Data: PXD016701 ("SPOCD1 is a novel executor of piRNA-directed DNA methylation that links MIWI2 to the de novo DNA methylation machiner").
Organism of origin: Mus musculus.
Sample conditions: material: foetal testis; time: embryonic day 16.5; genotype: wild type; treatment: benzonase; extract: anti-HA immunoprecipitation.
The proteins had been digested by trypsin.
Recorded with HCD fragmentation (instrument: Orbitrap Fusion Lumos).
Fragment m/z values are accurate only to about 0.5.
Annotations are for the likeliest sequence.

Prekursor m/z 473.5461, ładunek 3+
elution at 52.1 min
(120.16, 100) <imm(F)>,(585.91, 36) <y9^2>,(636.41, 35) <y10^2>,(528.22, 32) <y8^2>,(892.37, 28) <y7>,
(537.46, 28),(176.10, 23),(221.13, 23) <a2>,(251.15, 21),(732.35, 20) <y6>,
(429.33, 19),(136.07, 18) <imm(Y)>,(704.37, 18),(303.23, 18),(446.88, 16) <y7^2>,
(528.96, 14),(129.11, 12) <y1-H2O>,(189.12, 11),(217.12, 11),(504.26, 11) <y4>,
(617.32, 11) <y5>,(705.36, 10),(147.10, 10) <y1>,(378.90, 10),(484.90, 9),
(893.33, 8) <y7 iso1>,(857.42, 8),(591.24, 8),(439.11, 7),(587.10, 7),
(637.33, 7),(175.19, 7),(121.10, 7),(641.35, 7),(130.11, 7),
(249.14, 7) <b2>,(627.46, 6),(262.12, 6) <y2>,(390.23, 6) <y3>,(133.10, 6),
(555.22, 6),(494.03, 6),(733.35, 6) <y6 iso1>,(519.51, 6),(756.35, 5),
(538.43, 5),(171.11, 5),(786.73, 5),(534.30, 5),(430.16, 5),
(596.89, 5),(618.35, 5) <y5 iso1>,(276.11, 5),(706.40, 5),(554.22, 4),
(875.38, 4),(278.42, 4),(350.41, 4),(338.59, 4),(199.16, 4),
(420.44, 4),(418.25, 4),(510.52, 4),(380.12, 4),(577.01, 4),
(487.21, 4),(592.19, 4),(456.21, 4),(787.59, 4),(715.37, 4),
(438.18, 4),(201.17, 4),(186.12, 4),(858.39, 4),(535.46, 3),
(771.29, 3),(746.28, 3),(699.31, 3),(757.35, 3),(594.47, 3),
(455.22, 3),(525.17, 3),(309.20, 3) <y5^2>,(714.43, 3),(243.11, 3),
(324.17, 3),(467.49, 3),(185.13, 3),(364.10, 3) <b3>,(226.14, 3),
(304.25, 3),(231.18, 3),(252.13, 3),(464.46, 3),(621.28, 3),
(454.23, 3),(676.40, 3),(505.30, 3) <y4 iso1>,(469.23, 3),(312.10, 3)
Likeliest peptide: FTDYC[Carbamidomethyl]DLNKDK (high)
Formula: C61H91N15O22S; Calculated monoisotopic mass: 1417.6184 Da; Intensity explained: 45%; Cleavages seen: 10 of 10; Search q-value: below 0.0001; From protein: SPARC-related modular calcium-binding protein 1 (Smoc1, Q8BLY1); Position in protein: 414-424; Precursor neutral mass: 1417.616 Da